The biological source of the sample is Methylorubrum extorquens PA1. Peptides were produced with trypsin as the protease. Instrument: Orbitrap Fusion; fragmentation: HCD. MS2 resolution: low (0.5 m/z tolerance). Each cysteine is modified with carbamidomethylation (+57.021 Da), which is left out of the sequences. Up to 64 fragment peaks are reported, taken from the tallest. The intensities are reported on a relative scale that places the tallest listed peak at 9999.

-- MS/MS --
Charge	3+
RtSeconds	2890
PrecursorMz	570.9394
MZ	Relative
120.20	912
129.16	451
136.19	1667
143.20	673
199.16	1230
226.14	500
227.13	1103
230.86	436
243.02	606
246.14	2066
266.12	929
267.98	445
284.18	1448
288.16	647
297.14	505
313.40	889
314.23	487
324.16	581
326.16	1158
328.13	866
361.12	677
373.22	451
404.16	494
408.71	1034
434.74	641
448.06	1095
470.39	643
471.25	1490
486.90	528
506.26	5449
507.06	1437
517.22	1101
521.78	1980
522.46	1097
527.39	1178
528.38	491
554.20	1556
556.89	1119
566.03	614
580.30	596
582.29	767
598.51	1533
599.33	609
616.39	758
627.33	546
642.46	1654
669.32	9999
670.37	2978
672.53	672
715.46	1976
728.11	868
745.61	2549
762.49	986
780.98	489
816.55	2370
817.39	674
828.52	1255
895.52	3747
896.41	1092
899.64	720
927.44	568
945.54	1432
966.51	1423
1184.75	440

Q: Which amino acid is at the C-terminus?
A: K, that is, lysine.

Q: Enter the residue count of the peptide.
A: Residue count: 14.

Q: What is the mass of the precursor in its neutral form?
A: Subtract 1.00728 from the m/z and multiply the result by 3: 1709.796 Da.

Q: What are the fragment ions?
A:
284.18 → y2 +HK
470.39 → y3 +W
527.39 → y4 +G
598.51 → y5 +A
745.61 → y6 +F
816.55 → y7 +A
408.71 → y7++
945.54 → y8 +E
521.78 → y9++ +P
506.26 → b4
669.32 → b5 +Y
895.52 → b7 +PE
966.51 → b8 +A
1184.75 → b10 +FA
580.30 → y5-H2O
120.20 → immonium F
136.19 → immonium Y
507.06 → b4 13C
528.38 → y4 13C
599.33 → y5 13C
670.37 → b5 13C
817.39 → y7 13C
896.41 → b7 13C

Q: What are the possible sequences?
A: {"RYADYPEAFAGWHK": "high"}

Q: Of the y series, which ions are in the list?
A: y2, y3, y4, y5, y6, y7, y8 and y9.

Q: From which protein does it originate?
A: Cytochrome c oxidase subunit 1 (Mchl_3586, B7KVJ8), residues 462 to 475.

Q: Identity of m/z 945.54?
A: m/z 945.54 is assigned as y8, that is, the last 8 residues (EAFAGWHK), charge 1+.

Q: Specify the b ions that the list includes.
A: b4, b5, b7, b8 and b10.